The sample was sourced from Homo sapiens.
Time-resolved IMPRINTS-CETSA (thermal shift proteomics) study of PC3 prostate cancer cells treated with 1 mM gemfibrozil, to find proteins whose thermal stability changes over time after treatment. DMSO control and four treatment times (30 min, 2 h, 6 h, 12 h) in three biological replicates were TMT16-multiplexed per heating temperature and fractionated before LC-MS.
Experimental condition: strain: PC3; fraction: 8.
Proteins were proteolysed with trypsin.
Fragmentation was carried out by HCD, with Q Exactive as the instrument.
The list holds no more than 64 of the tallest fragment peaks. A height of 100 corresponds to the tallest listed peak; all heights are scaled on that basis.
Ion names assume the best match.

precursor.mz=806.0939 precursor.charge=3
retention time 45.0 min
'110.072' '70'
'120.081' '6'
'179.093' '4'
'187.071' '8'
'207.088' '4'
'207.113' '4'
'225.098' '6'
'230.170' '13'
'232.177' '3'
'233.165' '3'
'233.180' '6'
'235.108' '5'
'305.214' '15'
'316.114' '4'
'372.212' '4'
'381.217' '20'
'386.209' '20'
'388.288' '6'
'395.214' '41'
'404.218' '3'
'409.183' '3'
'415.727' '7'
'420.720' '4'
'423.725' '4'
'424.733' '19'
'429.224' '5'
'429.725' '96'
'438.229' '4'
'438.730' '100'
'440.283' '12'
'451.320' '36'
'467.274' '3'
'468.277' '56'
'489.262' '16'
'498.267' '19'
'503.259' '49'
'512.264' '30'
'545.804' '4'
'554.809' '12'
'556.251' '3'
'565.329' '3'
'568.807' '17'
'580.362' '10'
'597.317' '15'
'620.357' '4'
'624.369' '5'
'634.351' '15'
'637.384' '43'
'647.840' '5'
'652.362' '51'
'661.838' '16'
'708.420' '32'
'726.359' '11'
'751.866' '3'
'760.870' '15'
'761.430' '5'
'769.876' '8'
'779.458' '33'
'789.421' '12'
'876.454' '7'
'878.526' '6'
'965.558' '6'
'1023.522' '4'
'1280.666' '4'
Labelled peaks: b5(2+) at 438.730, b5-H2O(2+) at 429.725, immonium H at 110.072, b1 at 468.277, b3 at 652.362, b6-H2O(2+) at 503.259, y3 at 637.384, b4(2+) at 395.214, y1 at 451.320, y5 at 779.458, y4 at 708.420, b6(2+) at 512.264, b4-H2O(2+) at 386.209, b7(2+) at 568.807, b9(2+) at 661.838, b11-H2O(2+) at 760.870, whole tag at 305.214, b8(2+) at 597.317, b3-H2O at 634.351, b4 at 789.421, a1 at 440.283, b10(2+) at 726.359, y2 at 580.362, internal GE at 187.071, b11(2+) at 769.876, b5 at 876.454, y7 at 965.558, immonium F at 120.081, y6 at 878.526, internal SH at 225.098, a4 at 761.430, internal SF at 235.108, a3 at 624.369, internal GEE at 316.114, b6 at 1023.522, y3-NH3 at 620.357, internal SH-H2O at 207.088, y10 at 1280.666, internal SF-CO at 207.113, internal PSHSF at 556.251, internal PSHS at 409.183, b2 at 565.329
Top candidate: (tmtpro)-YPSHSFIGEESVAAGEK(tmtpro)
Estimated confidence: very high
Calculated monoisotopic mass: 2415.2567 Da | Precursor mass error: +1.3 ppm | Explained intensity: 84% | Order not fixed by the main ion series: none